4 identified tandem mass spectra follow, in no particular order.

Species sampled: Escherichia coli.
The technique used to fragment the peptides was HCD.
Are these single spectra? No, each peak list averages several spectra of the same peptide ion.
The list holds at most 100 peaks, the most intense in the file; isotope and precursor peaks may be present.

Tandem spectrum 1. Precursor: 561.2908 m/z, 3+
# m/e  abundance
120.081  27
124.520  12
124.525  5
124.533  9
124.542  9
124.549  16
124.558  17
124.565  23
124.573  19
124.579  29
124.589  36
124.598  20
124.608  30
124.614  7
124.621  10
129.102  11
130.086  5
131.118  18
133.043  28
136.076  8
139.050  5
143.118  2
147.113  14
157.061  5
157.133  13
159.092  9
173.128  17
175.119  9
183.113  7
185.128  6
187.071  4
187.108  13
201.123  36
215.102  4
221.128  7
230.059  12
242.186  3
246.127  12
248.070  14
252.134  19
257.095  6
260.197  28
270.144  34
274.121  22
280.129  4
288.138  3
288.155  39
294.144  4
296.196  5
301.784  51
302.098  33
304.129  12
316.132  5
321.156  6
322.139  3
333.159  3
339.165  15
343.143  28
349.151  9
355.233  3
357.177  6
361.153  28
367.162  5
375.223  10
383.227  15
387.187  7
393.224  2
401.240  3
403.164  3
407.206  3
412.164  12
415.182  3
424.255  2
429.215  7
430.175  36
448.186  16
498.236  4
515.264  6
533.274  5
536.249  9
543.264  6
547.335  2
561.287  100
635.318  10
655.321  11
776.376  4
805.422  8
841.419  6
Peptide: TSVNGFSALGLVEMTR
Confidence in the match: 0.90
PTMs: none | Chemical formula: C72H120N20O24S | Taxon: Escherichia coli
Assignments:
prec^3+ 561.287
b3 288.155
b3-H2O 270.144
imm. F 120.081
y5 635.318
y4 536.249
y1 175.119
y7 805.422
y3 407.206

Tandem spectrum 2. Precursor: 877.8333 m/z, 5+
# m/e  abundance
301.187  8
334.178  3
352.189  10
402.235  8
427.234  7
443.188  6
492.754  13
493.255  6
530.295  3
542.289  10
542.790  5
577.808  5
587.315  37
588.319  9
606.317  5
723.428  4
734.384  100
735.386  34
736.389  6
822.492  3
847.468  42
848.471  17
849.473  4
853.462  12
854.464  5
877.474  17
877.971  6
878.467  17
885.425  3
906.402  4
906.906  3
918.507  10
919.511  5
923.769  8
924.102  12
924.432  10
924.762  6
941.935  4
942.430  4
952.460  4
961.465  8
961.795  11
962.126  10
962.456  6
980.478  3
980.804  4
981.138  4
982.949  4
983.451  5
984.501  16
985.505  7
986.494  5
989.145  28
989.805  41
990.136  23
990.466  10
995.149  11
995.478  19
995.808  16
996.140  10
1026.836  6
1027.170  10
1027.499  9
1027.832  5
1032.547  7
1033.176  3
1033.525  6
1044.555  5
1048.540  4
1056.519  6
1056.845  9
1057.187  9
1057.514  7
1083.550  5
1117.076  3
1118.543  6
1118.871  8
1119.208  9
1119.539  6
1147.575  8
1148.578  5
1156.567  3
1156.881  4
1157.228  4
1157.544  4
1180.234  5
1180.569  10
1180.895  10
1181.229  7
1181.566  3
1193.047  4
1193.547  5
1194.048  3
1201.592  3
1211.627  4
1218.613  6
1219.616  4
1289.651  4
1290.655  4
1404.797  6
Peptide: TC[Carbamidomethyl]PKPVVAMVAGYSIGGGHVLHMMC[Carbamidomethyl]DLTIAADNAIFGQTGPK
Confidence in the match: 0.99
PTMs: carbamidomethylation on C2 and carbamidomethylation on C25 | Chemical formula: C191H306N52O56S5 | Taxon: Escherichia coli
Assignments:
y7 734.384
y8 847.468
y6 587.315
y7 isotope 735.386
b28^3+ isotope 995.478
y8 isotope 848.471
b9 984.501
b28^3+ 2nd isotope 995.808
b9^2+ 492.754
b26^3+ isotope 924.102
b8 853.462
b28^3+ 995.149
b27^3+ isotope 961.795
b26^3+ 2nd isotope 924.432
b10^2+ 542.289
y9 918.507
b34^3+ 2nd isotope 1180.895
b27^3+ 2nd isotope 962.126
b34^3+ isotope 1180.569
b28^3+ 3rd isotope 996.140
y6 isotope 588.319
b30^3+ isotope 1056.845
b30^3+ 2nd isotope 1057.187
b32^3+ 2nd isotope 1119.208
y4 402.235
y11 1147.575
b26^3+ 923.769
y3 301.187
b32^3+ isotope 1118.871
b27^3+ 961.465
b9 isotope 985.505
b30^3+ 3rd isotope 1057.514
y10 1032.547
b8^2+ 427.234
b34^3+ 3rd isotope 1181.229
y7 2nd isotope 736.389
b30^3+ 1056.519
y12 1218.613
b9^2+ isotope 493.255
b32^3+ 3rd isotope 1119.539
b27^3+ 3rd isotope 962.456
b26^3+ 3rd isotope 924.762
b32^3+ 1118.543
b12^2+ 606.317
b10^2+ isotope 542.790
b11^2+ 577.808
b9 2nd isotope 986.494
b8 isotope 854.464
b34^3+ 1180.234
y9 isotope 919.511
y11 isotope 1148.578
y13 1289.651
y8 2nd isotope 849.473
b12 1211.627
y12 isotope 1219.616
y13 isotope 1290.655
y5 530.295
b25^3+ 885.425
y12-NH3 1201.592

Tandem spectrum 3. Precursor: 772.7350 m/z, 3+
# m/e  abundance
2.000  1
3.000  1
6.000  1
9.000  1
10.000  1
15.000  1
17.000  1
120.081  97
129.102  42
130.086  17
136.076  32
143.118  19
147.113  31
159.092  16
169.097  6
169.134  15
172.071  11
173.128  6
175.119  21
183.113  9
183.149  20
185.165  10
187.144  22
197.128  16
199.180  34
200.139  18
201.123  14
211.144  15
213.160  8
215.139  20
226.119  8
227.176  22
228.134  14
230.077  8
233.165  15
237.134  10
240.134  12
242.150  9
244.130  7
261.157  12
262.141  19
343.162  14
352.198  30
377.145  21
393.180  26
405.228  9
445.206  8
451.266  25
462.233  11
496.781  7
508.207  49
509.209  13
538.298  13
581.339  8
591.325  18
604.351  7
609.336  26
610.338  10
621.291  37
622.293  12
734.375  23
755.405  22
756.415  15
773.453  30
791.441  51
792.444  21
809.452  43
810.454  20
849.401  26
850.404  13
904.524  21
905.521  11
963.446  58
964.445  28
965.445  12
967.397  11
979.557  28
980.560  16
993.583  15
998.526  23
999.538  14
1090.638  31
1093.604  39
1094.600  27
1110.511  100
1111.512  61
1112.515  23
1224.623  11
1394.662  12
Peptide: TIHVSAVTLGNIFNDIIDMDK
Confidence in the match: 0.99
PTMs: none | Chemical formula: C102H166N26O33S | Taxon: Escherichia coli
Assignments:
y9 1110.511
imm. F 120.081
y9 isotope 1111.512
y8 963.446
b8-H2O 791.441
y4 508.207
b8 809.452
y1-H2O 129.102
b11 1093.604
y5 621.291
internal II-CO 199.180
y1 147.113
b3 352.198
y8 isotope 964.445
b10 979.557
b11 isotope 1094.600
b6 609.336
y3 393.180
y7 849.401
b4 451.266
y9 2nd isotope 1112.515
y6 734.375
internal II 227.176
a2 187.144
internal FND 377.145
b8-H2O isotope 792.444
b9-H2O 904.524
b2 215.139
b8 isotope 810.454
y2 262.141
b6-H2O 591.325
internal NI-CO 200.139
y1-NH3 130.086
b2-H2O 197.128
b10 isotope 980.560
internal IF-CO 233.165
internal NDI 343.162
internal NI 228.134
internal VT 201.123
b5 538.298
y4 isotope 509.209
y7 isotope 850.404
y8 2nd isotope 965.445
internal IF 261.157
y12 1394.662
y5 isotope 622.293
b9-H2O isotope 905.521
internal GN 172.071
b6 isotope 610.338
internal HV 237.134
b8^2+ 405.228
internal VT-H2O 183.113
internal ND 230.077
a6 581.339
y2-H2O 244.130
internal VT-CO 173.128

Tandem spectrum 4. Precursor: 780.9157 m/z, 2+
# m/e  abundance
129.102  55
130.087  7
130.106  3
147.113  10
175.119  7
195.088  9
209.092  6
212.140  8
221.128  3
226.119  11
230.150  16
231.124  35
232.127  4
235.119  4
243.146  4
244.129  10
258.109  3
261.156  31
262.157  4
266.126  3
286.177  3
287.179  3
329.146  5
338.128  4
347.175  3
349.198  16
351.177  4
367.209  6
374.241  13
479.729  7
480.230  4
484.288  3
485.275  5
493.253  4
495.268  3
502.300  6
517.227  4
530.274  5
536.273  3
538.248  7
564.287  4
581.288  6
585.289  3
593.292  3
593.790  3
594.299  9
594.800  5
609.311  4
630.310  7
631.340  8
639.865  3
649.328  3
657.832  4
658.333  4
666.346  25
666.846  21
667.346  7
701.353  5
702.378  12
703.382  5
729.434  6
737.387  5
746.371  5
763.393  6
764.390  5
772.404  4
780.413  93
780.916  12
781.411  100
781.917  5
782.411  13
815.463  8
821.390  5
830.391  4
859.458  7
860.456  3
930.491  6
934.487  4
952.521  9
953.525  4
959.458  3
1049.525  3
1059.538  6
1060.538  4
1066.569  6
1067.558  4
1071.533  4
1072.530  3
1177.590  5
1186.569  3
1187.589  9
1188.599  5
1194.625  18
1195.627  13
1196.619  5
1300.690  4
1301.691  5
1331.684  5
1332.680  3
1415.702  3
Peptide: TKHGANHLAEQLNK
Confidence in the match: 0.99
PTMs: none | Chemical formula: C66H109N23O21 | Taxon: Escherichia coli
Assignments:
y1-H2O 129.102
y2 261.156
y12^2+ 666.346
y12^2+ isotope 666.846
y11 1194.625
b3-H2O 349.198
b2 230.150
y11 isotope 1195.627
y3 374.241
prec^2+ 780.916
y6 702.378
y2-NH3 244.129
y1 147.113
internal HG 195.088
y8 952.521
b11 1187.589
b11^2+ 594.299
y7 815.463
y5 631.340
b2-H2O 212.140
y12^2+ 2nd isotope 667.346
y1-NH3 130.087
b8 859.458
b10 1059.538
y4 502.300
y9 1066.569
b3 367.209
b9 930.491
y12 1331.684
b7 746.371
y11-NH3 1177.590
internal AEQ 329.146
y11 2nd isotope 1196.619
b11 isotope 1188.599
y6 isotope 703.382
b10^2+ 530.274
y4-NH3 485.275
b11^2+ isotope 594.800
y12-NH3^2+ 657.832
y12-NH3^2+ isotope 658.333
y2 isotope 262.157
y8 isotope 953.525
b10 isotope 1060.538
y9 isotope 1067.558
prec-NH3^2+ 772.404
b6 609.311
y2-H2O 243.146
y4-H2O 484.288
b8 isotope 860.456
y1-H2O isotope 130.106
internal HGA 266.126
y12 isotope 1332.680
b5 495.268
internal EQ 258.109